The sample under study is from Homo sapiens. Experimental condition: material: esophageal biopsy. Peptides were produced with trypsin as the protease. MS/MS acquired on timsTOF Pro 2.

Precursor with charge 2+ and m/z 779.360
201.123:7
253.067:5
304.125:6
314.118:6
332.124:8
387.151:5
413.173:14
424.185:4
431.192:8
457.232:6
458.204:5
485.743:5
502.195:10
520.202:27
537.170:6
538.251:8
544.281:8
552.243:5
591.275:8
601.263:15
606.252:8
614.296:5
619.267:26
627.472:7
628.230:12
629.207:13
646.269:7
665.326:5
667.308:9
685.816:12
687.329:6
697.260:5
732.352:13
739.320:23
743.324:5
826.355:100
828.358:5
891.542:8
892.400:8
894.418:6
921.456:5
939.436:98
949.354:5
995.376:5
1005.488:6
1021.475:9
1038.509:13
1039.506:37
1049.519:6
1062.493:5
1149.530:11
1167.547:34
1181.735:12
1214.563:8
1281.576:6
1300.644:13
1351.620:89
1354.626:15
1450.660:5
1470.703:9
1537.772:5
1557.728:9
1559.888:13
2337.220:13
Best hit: STW[Oxidation]EVISNSEDFK (confidence 0.70)
Ion assignments: int IS (201.123), int W[Oxidation]E (332.124), int W[Oxidation]EV (431.192), b4-H2O (502.195), b4 (520.202), y4 (538.251), a5 (591.275), b5-H2O (601.263), b5 (619.267), b6 (732.352), y6 (739.320), y7 (826.355), y8 (939.436), y9-NH3 (1021.475), y9 (1038.509), y10-H2O (1149.530), y10 (1167.547), y11-H2O (1351.620)